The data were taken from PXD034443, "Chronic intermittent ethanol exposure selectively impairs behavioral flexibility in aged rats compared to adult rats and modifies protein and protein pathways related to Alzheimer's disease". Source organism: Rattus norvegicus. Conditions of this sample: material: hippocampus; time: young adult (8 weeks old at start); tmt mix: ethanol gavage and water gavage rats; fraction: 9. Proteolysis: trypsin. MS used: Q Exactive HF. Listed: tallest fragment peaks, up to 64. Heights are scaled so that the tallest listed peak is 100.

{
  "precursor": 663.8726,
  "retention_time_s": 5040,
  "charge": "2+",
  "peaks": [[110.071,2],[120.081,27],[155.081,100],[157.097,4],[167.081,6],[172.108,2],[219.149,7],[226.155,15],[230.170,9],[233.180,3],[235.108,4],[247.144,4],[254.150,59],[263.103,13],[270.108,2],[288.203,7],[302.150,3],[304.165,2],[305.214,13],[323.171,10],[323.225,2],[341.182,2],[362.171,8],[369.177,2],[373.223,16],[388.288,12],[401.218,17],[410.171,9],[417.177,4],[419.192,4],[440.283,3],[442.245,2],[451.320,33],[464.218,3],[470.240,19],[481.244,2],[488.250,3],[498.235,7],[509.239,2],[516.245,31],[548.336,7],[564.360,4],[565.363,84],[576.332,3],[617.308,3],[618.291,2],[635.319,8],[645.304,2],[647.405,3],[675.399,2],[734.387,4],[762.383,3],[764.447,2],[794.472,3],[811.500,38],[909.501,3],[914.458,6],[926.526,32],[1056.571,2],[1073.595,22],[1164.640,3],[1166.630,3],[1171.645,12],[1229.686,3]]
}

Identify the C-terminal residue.
Lysine [K].

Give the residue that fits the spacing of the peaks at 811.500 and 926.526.
That is a gap of 115.026, so it matches aspartate (D) (residue mass 115.027).

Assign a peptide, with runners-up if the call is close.
GVFPDNFVK(tmtpro) [strong, 95%]

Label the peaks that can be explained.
{"451.32": "y1", "811.50": "y4", "926.53": "y5", "157.10": "b2", "304.17": "b3", "401.22": "b4", "516.25": "b5", "794.47": "y4-NH3", "909.50": "y5-NH3", "498.24": "b5-H2O", "373.22": "a4", "488.25": "a5", "120.08": "immonium F", "305.21": "intact tag"}

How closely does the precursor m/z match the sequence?
Since the calculated m/z is 663.8725, the error works out to +0.2 ppm.

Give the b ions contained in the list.
b2, b3, b4 and b5.

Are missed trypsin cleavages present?
No.